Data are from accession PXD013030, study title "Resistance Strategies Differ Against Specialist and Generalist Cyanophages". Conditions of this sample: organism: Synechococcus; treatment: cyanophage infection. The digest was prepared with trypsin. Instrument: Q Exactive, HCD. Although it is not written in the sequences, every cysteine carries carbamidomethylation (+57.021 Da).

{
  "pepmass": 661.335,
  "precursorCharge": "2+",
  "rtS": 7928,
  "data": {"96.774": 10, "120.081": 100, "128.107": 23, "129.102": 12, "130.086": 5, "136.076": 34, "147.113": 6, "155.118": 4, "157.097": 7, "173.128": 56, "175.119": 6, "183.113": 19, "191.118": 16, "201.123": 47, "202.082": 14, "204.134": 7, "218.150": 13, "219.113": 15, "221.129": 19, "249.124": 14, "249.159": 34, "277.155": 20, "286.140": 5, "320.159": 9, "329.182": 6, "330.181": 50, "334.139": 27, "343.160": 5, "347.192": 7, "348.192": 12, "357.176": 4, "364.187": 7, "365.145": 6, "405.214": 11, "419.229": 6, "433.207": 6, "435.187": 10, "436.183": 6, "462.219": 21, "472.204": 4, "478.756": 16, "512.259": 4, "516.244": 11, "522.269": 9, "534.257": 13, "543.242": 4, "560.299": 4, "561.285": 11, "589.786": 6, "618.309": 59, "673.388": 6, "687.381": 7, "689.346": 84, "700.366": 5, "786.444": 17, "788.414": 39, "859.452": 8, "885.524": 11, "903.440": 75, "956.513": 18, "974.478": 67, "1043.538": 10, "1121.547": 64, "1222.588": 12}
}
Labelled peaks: 147.113 = y(1) +K; 218.150 = y(2) +A; 347.192 = y(3) +E; 462.219 = y(4) +D; 561.285 = y(5) +V; 618.309 = y(6) +G; 689.346 = y(7) +A; 788.414 = y(8) +V; 903.440 = y(9) +D; 974.478 = y(10) +A; 1121.547 = y(11) +F; 1222.588 = y(12) +T; 201.123 = b(2) +VT; 348.192 = b(3) +F; 419.229 = b(4) +A; 534.257 = b(5) +D; 129.102 = y(1)-H2O; 130.086 = y(1)-NH3; 329.182 = y(3)-H2O; 183.113 = b(2)-H2O; 330.181 = b(3)-H2O; 516.244 = b(5)-H2O; 173.128 = a(2); 157.097 = int GV; 191.118 = int FA-CO; 219.113 = int FA; 221.129 = int TF-CO; 249.124 = int TF; 286.140 = int ADV; 320.159 = int TFA; 334.139 = int FAD; 343.160 = int DVAG; 357.176 = int ADVA; 433.207 = int FADV; 435.187 = int TFAD; 120.081 = imm. F
Top candidate: VTFADVAGVDEAK (very high, 99%)
Modifications: none
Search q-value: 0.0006
Neutral mass: 1320.655 Da
Order not shown by the fragments: none